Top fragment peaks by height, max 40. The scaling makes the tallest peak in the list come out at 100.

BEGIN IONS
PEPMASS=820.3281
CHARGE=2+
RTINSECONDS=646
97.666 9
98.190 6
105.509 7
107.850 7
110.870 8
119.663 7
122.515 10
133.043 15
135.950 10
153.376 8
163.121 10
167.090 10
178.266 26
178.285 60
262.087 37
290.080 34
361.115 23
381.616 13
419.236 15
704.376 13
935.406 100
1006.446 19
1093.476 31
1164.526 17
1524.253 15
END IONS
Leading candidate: C(cam)EADASAPATC(cam)AEMR
How sure: 90%
Calculated monoisotopic mass: 1638.6436 Da; Matched intensity: 51%; Protein's organism: Homo sapiens; Measured neutral mass: 1638.642 Da; Cleavage: one end was not made by the enzyme
Explained peaks:
y8+ 935.406
y9+ 1006.446
y10+ 1093.476
b2+ 290.080
b3+ 361.115
a1+ 133.043
a2+ 262.087

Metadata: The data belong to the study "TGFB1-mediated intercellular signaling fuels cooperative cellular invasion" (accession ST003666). Biological source: Homo sapiens. Sample conditions: material: conditioned medium; strain: follower subpopulation. The protease used was trypsin. Fragmentation by HCD; spectra measured on Thermo Orbitrap Fusion Lumos Tribrid.